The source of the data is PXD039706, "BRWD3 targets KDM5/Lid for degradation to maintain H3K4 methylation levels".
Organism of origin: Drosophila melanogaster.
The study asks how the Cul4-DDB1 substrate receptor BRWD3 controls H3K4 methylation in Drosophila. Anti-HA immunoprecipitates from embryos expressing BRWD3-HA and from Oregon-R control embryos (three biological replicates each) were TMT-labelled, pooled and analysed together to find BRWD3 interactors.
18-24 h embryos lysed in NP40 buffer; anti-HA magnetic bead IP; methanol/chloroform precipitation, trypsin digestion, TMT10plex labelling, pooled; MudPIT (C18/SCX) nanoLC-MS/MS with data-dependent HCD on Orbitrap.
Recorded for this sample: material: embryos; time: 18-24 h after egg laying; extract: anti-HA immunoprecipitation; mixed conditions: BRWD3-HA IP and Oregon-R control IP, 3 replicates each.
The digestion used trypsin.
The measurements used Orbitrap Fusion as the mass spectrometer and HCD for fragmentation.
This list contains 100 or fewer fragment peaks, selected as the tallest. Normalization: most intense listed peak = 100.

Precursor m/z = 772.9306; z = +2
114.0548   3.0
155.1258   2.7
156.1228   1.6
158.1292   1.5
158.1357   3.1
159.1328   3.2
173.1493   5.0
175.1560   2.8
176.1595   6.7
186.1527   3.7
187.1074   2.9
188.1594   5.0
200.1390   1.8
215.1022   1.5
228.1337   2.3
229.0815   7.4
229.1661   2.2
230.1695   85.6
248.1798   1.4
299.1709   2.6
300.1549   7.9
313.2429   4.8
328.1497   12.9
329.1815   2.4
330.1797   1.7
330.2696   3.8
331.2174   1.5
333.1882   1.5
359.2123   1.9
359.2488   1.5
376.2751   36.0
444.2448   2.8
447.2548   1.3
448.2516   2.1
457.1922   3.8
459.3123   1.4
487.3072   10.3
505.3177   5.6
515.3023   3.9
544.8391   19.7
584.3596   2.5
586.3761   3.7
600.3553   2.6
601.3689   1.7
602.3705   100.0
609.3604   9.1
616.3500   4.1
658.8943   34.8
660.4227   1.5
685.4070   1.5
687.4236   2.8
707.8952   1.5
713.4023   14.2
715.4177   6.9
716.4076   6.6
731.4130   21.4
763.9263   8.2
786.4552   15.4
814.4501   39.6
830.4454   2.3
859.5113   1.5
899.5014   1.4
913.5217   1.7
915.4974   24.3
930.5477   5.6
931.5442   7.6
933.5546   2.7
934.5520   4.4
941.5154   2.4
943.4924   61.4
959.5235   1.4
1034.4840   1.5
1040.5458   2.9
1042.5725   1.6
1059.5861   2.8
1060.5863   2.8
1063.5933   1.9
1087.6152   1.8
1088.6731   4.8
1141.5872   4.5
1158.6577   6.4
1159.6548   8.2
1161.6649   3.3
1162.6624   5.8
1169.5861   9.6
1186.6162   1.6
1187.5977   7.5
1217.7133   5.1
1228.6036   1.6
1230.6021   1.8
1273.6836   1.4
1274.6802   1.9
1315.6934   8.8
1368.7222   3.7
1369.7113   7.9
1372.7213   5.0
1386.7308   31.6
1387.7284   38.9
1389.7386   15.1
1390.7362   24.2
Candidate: [+42.0106]-ADVEK[+229.1629]EPEK[+229.1629], probability 0.99
Modifications: acetylation on the N-terminus, a TMT 6/10/11-plex tag on K5 and a TMT 6/10/11-plex tag on K9
Chemical formula: C62[13C]8H115N13[15N]2O23
Share of listed intensity explained: 66%
Cleavages seen: 8 of 8
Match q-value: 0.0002
Measured neutral mass: 1543.847 Da
Order not fixed by the main ion series: none
Explained peaks: 114.0548 (b1), 187.1074 (int DV-CO), 215.1022 (int DV), 229.0815 (b2), 230.1695 (cleaved tag), 300.1549 (a3), 328.1497 (b3), 359.2488 (y1-NH3), 376.2751 (y1), 457.1922 (b4), 487.3072 (y2-H2O), 505.3177 (y2), 544.8391 (y5^2), 584.3596 (y3-H2O), 586.3761 (int VEK[+229.1629]), 600.3553 (y6-H2O^2), 602.3705 (y3), 609.3604 (y6^2), 616.3500 (int EK[+229.1629]E), 658.8943 (y7^2), 707.8952 (y8-NH3^2), 713.4023 (y4-H2O), 715.4177 (int VEK[+229.1629]E), 716.4076 (y8^2), 731.4130 (y4), 763.9263 (prec-H2O^2), 786.4552 (a5), 814.4501 (b5), 915.4974 (a6), 943.4924 (b6), 1040.5458 (b7), 1088.6731 (y5), 1141.5872 (a8), 1169.5861 (b8), 1217.7133 (y6)